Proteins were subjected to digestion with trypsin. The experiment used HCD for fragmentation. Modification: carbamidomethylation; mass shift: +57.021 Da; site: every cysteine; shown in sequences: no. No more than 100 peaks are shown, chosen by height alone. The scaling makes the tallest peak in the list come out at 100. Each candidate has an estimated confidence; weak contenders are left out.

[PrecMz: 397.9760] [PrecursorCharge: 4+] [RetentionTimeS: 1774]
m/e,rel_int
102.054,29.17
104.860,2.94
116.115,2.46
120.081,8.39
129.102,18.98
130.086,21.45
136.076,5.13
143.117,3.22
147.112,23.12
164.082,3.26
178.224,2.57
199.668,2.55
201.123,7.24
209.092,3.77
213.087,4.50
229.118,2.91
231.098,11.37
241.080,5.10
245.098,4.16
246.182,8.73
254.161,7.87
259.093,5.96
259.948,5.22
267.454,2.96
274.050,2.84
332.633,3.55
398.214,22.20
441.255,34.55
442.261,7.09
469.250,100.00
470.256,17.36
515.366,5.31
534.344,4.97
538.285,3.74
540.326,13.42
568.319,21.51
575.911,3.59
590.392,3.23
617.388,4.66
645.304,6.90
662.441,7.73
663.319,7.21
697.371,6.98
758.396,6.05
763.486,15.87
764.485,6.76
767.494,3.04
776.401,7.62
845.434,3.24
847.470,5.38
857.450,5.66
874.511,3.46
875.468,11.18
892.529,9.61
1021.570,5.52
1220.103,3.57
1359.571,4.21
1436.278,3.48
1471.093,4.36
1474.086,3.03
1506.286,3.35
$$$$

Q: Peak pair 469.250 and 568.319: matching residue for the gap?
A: Delta = 99.069; match: valine (V) (residue mass 99.068).

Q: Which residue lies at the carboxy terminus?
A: Lysine, symbol K.

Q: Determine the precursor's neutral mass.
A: By the relation M = (m/z − 1.00728) × 4, M is 1587.875 Da.

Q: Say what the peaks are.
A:
147.112 → y_1
246.182 → y_2
515.366 → y_4
662.441 → y_5
763.486 → y_6
892.529 → y_7
1021.570 → y_8
254.161 → b_2
469.250 → b_5
568.319 → b_6
697.371 → b_7
129.102 → y_1-H2O
130.086 → y_1-NH3
874.511 → y_7-H2O
441.255 → a_5
540.326 → a_6
201.123 → VE-CO internal
213.087 → ET-H2O internal
229.118 → VE internal
231.098 → ET internal
241.080 → EE-H2O internal
259.093 → EE internal
102.054 → imm(E)
120.081 → imm(F)
442.261 → a_5 isotope
470.256 → b_5 isotope
764.485 → y_6 isotope

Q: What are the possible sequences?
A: PRSGAVEETFRIVK, 99%